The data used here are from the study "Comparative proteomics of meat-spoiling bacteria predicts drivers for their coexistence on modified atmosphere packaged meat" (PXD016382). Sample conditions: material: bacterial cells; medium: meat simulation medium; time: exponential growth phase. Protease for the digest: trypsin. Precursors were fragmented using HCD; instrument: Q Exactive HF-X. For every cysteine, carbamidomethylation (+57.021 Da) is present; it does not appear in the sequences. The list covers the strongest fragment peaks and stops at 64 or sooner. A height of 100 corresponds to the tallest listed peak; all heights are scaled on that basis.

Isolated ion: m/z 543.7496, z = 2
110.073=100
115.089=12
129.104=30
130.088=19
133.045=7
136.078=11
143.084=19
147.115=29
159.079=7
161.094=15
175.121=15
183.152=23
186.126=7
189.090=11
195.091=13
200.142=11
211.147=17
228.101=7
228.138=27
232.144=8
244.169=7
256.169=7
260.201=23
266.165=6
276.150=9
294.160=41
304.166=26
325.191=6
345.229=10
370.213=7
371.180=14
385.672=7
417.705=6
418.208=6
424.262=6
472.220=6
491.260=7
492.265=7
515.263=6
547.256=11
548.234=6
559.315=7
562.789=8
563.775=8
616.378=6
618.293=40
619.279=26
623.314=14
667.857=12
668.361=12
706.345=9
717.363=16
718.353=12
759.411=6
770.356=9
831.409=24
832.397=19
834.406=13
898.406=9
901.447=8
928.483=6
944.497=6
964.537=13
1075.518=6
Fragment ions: a2 (161.09); y1 (175.12); b2 (189.09); b3-H2O (228.10); y2 (232.14); y3 (345.23); y4 (492.27); y5 (623.31); y6-CH4SO (706.35); y8-CH4SO (834.41); y8 (898.41)
Hits:
  TSGAM[+15.9949]MM[+15.9949]LGR (80%)
  TSGAM[+15.9949]M[+15.9949]MLGR (10%)
Taxon: Brochothrix thermosphacta; Neutral mass: 1085.485 Da
Probably co-isolated: AALNVAENER [z=2] - b2 (143.08); b3 (256.17); y2 (304.17); b4 (370.21); y3 (418.21); y4 (547.26); y5 (618.29); y6 (717.36); y7 (831.41); y8 (944.50)